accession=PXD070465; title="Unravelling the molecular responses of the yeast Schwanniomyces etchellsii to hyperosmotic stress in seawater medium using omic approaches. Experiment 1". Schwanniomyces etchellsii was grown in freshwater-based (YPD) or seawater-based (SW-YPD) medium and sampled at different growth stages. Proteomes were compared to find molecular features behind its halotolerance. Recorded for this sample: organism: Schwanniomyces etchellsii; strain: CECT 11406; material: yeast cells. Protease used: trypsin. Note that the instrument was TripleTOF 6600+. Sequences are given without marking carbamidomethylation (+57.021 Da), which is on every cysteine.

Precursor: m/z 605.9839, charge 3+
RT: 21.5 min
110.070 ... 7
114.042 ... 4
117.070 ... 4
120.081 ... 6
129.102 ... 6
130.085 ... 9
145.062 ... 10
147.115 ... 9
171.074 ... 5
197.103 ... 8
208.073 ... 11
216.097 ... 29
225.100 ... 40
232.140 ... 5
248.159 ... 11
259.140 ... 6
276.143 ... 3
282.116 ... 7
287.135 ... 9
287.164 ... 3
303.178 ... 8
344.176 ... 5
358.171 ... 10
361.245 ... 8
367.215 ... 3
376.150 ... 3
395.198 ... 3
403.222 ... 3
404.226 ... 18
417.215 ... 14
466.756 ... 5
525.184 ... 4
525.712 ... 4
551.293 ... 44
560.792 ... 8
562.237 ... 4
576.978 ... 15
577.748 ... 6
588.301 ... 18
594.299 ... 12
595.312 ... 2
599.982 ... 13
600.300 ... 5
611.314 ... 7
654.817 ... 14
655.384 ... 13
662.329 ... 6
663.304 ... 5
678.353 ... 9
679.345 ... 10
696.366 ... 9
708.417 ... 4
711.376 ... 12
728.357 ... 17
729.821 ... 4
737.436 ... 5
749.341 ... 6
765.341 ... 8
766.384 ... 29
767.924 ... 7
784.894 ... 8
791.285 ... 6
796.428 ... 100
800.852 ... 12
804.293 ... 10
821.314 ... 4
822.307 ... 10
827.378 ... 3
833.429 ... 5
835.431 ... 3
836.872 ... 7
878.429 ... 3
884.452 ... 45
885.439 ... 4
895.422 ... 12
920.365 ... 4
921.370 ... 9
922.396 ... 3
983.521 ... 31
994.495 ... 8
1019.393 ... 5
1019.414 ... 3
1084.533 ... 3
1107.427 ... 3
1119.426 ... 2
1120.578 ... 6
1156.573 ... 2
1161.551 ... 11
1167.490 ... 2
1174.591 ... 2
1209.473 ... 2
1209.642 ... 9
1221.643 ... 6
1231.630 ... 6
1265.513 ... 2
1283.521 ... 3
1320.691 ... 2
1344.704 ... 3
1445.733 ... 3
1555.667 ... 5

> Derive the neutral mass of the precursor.
Using (m/z − 1.00728) × 3, the mass is 1814.930 Da.

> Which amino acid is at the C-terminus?
The residue is lysine (K).

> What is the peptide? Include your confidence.
SHGITVTHVNDFFLTK
Conf.: near certain, 99%
Runners-up: none

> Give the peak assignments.
110.070 imm(H), 120.081 imm(F), 129.102 y1-H2O+, 130.085 y1-NH3+, 147.115 y1+, 197.103 a2+, 225.100 b2+, 248.159 y2+, 282.116 b3+, 361.245 y3+, 395.198 b4+, 417.215 b8++, 466.756 b9++, 560.792 y9++, 576.978 y15+++, 595.312 b6+, 599.982 precursor-H2O+++, 600.300 precursor-NH3+++, 611.314 y10++, 654.817 b12++, 655.384 y5+, 678.353 b7-H2O+, 696.366 b7+, 711.376 y12++, 728.357 b13++, 767.924 y13++, 784.894 b14++, 796.428 y14++, 833.429 b8+, 835.431 b15++, 884.452 y7+, 983.521 y8+, 1120.578 y9+, 1161.551 b11+, 1221.643 y10+, 1320.691 y11+